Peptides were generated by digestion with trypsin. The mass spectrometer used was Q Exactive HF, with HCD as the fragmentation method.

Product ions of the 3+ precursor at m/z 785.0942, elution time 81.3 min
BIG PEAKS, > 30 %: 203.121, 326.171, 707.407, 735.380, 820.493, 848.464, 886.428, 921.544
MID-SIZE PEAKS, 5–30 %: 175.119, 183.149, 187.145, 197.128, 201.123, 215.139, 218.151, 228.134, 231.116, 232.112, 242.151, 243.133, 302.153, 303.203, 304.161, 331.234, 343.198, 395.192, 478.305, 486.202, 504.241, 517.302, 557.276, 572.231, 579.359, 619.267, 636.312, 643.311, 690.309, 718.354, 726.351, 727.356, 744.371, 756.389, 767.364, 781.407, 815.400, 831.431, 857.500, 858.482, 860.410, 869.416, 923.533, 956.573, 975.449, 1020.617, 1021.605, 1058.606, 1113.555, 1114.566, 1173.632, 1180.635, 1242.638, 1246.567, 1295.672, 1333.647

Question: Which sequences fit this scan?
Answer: IGVDNHVLPLDC(+57.02)VTLQTFLAK
Confidence: 0.99

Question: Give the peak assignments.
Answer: internal-TL-CO at 187.145; internal-TL-H2O at 197.128; y2-NH3 at 201.123; internal-TL at 215.139; y2 at 218.151; internal-LQ at 242.151; internal-PLD at 326.171; y3 at 331.234; internal-TLQ at 343.198; y4 at 478.305; internal-PLDC(+57.02) at 486.202; b6 at 636.312; y6 at 707.407; b7-NH3 at 718.354; b7 at 735.380; y7 at 820.493; b8-NH3 at 831.431; b8 at 848.464; y8 at 921.544; y9 at 1020.617; b10 at 1058.606; b11 at 1173.632; y10 at 1180.635; y11 at 1295.672; b12 at 1333.647

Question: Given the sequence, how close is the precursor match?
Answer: Theory gives m/z 785.0910; the error is then +4.1 ppm.

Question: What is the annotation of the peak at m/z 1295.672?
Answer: The ion observed at m/z 1295.672 is y11. It represents the last 11 residues (DCVTLQTFLAK), charge 1+.